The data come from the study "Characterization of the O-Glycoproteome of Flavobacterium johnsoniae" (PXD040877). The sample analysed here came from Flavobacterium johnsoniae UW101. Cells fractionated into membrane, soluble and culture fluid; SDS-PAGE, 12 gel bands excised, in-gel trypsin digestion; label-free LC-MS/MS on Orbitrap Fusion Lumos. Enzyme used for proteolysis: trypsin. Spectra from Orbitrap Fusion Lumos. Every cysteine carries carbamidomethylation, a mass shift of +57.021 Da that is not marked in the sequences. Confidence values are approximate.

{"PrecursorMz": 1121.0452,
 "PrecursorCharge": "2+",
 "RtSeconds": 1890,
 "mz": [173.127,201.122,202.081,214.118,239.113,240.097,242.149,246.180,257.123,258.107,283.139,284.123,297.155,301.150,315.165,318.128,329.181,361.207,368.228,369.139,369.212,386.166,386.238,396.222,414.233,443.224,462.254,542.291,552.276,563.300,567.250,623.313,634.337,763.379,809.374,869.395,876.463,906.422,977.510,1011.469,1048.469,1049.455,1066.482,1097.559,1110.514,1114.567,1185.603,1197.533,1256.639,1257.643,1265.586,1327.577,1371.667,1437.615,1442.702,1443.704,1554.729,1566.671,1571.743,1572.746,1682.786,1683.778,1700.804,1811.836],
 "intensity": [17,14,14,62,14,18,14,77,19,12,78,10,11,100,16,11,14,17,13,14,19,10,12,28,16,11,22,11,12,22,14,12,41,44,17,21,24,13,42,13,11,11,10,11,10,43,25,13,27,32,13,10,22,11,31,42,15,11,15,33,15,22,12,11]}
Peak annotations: y2 +VK at 246.180 | y3 +D at 361.207 | y4 +T at 462.254 | y5 +T at 563.300 | y6 +A at 634.337 | y7 +E at 763.379 | y8 +I at 876.463 | y9 +T at 977.510 | y10 +H at 1114.567 | y11 +A at 1185.603 | y12 +A at 1256.639 | y13 +D at 1371.667 | y14 +A at 1442.702 | y15 +E at 1571.743 | b2 +VN at 214.118 | b3 +S at 301.150 | b4 +L at 414.233 | b5 +Q at 542.291 | y15-NH3 at 1554.729 | y16-NH3 at 1682.786 | b3-H2O at 283.139 | b3-NH3 at 284.123 | b4-H2O at 396.222 | a4 at 386.238 | int. SL-CO at 173.127 | int. SL at 201.122 | int. NS at 202.081 | int. HT at 239.113 | int. QE-H2O at 240.097 | int. LQ at 242.149 | int. QQ at 257.123 | int. QE at 258.107 | int. NSL-H2O at 297.155 | int. NSL at 315.165 | int. TTD at 318.128 | int. SLQ at 329.181 | int. QQE at 386.166 | int. NSLQ at 443.224 | y12 isotope at 1257.643 | y14 isotope at 1443.704 | y16-NH3 isotope at 1683.778
Best candidate: VNSLQQEADAAHTIEATTDVK (almost certain)
Modifications: none | Elemental formula: C93H153N27O37 | Error: -7.2 ppm | Share of listed intensity explained: 77% | Backbone bonds with an ion: 18 of 20 | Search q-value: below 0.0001 | Species: Flavobacterium johnsoniae | Neutral mass: 2240.076 Da